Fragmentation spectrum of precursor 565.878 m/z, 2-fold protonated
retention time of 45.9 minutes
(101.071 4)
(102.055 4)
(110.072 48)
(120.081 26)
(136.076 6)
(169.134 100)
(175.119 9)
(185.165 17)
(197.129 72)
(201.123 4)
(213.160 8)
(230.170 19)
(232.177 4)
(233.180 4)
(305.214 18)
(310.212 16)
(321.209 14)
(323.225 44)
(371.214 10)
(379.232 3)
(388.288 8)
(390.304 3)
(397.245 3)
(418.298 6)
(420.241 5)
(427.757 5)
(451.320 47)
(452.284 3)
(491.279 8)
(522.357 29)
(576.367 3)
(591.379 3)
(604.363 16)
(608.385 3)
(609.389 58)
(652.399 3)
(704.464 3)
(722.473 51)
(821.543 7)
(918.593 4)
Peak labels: {"y4": 722.473, "y1": 451.320, "tag ion": 305.214, "a2": 185.165, "b3": 310.212, "b2": 213.160, "y5": 821.543, "y6": 918.593, "y4-H2O": 704.464, "PVLS internal": 397.245, "y3-H2O": 591.379}
Peptide matches:
- LVPVLSAK[+304.2071]	almost certain, 99%
Elemental formula: C47[13C]7H96N10[15N]2O13 | Share of listed intensity explained: 25% | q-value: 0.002 | Protein: Transaldolase (TALDO1, P37837) | Taxon: Homo sapiens | Measured neutral mass: 1129.741 Da | Stretches of unproven order: L1-V2, L5-A7

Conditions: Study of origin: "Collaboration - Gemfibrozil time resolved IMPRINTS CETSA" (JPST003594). Source organism: Homo sapiens. Experimental condition: strain: PC3; fraction: 18. Digestion protease: trypsin. Acquired on Q Exactive with HCD.